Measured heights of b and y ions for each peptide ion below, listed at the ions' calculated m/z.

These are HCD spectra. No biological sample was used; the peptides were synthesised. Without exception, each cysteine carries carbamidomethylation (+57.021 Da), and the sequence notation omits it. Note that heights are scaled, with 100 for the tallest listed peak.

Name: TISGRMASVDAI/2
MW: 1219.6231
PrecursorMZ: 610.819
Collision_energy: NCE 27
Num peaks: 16
132.102 26 y1
203.139 31 y2
215.139 44 b2
302.171 4 b3
318.166 9 y3
504.266 3 y5
509.753 41 b10++
515.294 3 b5
545.271 15 b11++
646.334 3 b6
717.371 17 b7
903.472 46 b9
919.467 7 y9
1006.499 100 y10
1018.499 70 b10
1089.536 52 b11

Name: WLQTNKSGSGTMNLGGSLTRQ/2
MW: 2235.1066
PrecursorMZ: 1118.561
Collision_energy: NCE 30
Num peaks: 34
147.076 4 y1
300.171 40 b2
303.178 12 y2
404.225 20 y3
428.229 40 b3
517.309 12 y4
529.277 16 b4
604.341 8 y5
643.320 12 b5
661.363 20 y6
718.384 72 y7
771.415 16 b6
797.404 16 y16++
831.468 28 y8
854.426 16 y17++
858.447 28 b7
904.950 32 y18++
915.468 8 b8
945.511 28 y9
968.979 56 y19++
1002.500 8 b9
1025.521 28 y20++
1045.526 20 b20++
1076.552 20 y10
1160.569 4 b11
1177.599 8 y11
1234.621 36 y12
1321.653 20 y13
1378.674 72 y14
1465.706 100 y15
1593.801 28 y16
1707.844 12 y17
1808.892 8 y18
1936.951 4 y19

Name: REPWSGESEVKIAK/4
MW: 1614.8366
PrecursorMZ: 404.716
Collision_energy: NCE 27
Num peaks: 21
147.113 37 y1
218.150 25 y2
279.702 11 y5++
285.145 24 b4++
286.151 90 b2
328.661 3 b5++
331.234 20 y3
349.861 6 y10+++
383.204 58 b3
387.740 45 y7++
459.329 19 y4
480.772 75 y9++
524.288 100 y10++
558.397 30 y5
569.283 36 b4
617.327 3 y11++
656.315 3 b5
687.440 18 y6
774.472 62 y7
903.515 9 y8
960.536 4 y9

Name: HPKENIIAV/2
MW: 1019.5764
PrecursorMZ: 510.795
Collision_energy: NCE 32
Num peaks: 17
118.086 29 y1
189.123 67 y2
235.119 27 b2
302.207 4 y3
303.653 4 b5++
360.195 49 b6++
363.214 2 b3
393.740 19 y7++
416.737 16 b7++
452.256 6 b8++
492.257 3 b4
606.299 23 b5
719.383 100 b6
786.472 9 y7
832.468 26 b7
883.525 14 y8
903.505 8 b8

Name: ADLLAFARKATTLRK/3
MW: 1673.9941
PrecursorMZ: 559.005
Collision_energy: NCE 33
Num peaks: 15
147.113 2 y1
187.071 9 b2
300.155 23 b3
413.239 3 b4
484.277 1 b5
487.317 2 y8++
522.835 6 y9++
596.370 28 y10++
618.393 3 y5
631.888 100 y11++
688.430 56 y12++
689.430 9 y6
744.972 19 y13++
802.486 10 y14++
817.525 1 y7

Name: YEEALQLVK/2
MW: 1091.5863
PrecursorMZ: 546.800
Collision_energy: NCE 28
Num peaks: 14
147.113 30 y1
244.166 4 y4++
246.181 6 y2
293.113 46 b2
359.265 8 y3
422.156 7 b3
487.324 9 y4
493.193 5 b4
600.408 15 y5
671.445 29 y6
800.488 100 y7
847.420 4 b7
929.530 35 y8
946.488 4 b8

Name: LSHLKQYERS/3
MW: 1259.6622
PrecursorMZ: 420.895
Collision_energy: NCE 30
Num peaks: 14
201.123 9 b2
262.151 13 y2
290.184 3 b5++
338.182 41 b3
391.194 20 y3
405.709 11 y6++
451.266 8 b4
462.251 17 y7++
530.780 63 y8++
554.257 56 y4
574.296 100 y9++
682.315 39 y5
810.410 35 y6
923.495 33 y7

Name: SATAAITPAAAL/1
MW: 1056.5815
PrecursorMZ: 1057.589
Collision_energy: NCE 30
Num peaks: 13
132.102 3 y1
203.139 4 y2
260.124 5 b3
274.176 5 y3
331.161 14 b4
345.213 2 y4
402.198 53 b5
442.266 100 y5
515.282 21 b6
543.314 32 y6
616.330 24 b7
713.383 4 b8
784.420 5 b9

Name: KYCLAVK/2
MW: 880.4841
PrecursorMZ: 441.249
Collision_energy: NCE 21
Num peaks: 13
147.113 55 y1
246.181 13 y2
292.166 6 b2
317.218 6 y3
318.662 3 b5++
377.202 3 y6++
430.302 6 y4
452.196 2 b3
565.280 4 b4
590.333 36 y5
636.317 18 b5
735.386 41 b6
753.396 100 y6

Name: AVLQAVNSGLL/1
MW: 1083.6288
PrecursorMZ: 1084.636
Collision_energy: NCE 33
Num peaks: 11
171.113 21 b2
245.186 2 y2
284.197 21 b3
412.255 53 b4
483.293 100 b5
503.282 6 y5
582.361 33 b6
602.351 4 y6
696.404 4 b7
783.436 15 b8
840.457 6 b9

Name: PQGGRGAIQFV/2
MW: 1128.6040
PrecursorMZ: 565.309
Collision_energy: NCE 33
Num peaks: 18
118.086 16 y1
226.119 30 b2
265.155 43 y2
283.140 2 b3
312.664 9 b7++
369.206 17 b8++
393.213 3 y3
433.236 89 b9++
496.263 3 b5
506.770 11 b10++
553.284 2 b6
624.321 17 b7
737.405 60 b8
847.478 5 y8
865.464 100 b9
904.500 77 y9
1012.532 9 b10
1032.558 40 y10

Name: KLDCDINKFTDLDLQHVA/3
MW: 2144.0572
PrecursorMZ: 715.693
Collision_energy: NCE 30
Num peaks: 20
189.123 24 y2
242.186 18 b2
326.182 63 y3
357.213 27 b3
567.325 18 y5
567.784 24 b9++
618.308 14 b10++
632.271 29 b5
675.822 26 b11++
682.352 18 y6
745.355 39 b6
789.877 65 b13++
795.436 29 y7
846.419 20 b14++
859.398 39 b7
910.463 100 y8
952.446 14 y16++
987.493 24 b8
1011.511 33 y9
1158.579 14 y10